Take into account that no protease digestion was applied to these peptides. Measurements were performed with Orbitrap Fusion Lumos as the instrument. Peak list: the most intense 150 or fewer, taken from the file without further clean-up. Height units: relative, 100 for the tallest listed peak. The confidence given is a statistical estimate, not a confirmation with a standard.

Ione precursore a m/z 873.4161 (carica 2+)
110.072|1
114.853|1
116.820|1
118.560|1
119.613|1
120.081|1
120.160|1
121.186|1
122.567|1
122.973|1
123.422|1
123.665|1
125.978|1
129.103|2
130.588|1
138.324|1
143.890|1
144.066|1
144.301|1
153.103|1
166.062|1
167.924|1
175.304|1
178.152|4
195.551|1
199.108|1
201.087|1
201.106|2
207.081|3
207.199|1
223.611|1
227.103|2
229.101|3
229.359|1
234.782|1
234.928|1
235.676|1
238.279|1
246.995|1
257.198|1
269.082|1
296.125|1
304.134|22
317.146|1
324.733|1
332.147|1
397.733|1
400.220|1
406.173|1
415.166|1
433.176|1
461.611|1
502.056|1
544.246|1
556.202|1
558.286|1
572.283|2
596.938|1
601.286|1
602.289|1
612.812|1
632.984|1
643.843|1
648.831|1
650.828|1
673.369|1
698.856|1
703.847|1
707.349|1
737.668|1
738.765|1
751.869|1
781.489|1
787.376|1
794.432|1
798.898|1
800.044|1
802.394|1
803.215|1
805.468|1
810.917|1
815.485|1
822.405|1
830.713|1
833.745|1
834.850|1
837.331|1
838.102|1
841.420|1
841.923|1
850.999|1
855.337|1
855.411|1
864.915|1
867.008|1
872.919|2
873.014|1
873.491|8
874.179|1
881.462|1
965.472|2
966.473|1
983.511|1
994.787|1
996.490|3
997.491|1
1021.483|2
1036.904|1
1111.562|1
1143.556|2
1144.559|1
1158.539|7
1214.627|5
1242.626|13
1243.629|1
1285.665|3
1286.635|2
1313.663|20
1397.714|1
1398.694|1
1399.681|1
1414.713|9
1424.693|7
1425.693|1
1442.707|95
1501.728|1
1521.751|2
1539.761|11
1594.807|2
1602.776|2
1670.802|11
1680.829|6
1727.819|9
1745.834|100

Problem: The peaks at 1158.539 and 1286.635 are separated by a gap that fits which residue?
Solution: The interval measures 128.096 and matches lysine (K), residue mass 128.095.

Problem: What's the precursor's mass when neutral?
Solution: 1744.818 Da, from (m/z − 1.00728) × 2.

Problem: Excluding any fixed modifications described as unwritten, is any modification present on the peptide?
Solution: Yes, as follows: acetylation on the N-terminus.

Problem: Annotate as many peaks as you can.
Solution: y2 (207.081); y3 (304.134); y4 (433.176); y9 (1021.483); y10 (1158.539); y11 (1286.635); y13 (1501.728); y14 (1602.776); b1 (144.066); b3 (332.147); b7 (881.462); b8 (996.490); b9 (1143.556); b9++ (572.283); b10 (1242.626); b11 (1313.663); b12 (1442.707); b13 (1539.761); b14 (1670.802); y4-H2O (415.166); b2-H2O (227.103); b6-H2O (707.349); b10-H2O++ (612.812); b12-H2O (1424.693); b13-H2O (1521.751); a10 (1214.627); a11 (1285.665); a12 (1414.713); parent-NH3++ (864.915); parent (1745.834); int(AE) (201.087); int(PM-CO) (201.106); int(PM) (229.101); int(TSQ) (317.146); Imm-H (110.072); Imm-F (120.081); b8 M+1 (997.491); b9 M+1 (1144.559); b10 M+1 (1243.629); b12-H2O M+1 (1425.693)

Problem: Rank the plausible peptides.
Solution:
* [+42.0106]-TTSQKHRDFVAEPMG	99%

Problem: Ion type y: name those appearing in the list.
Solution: y2, y3, y4, y9, y10, y11, y13 and y14.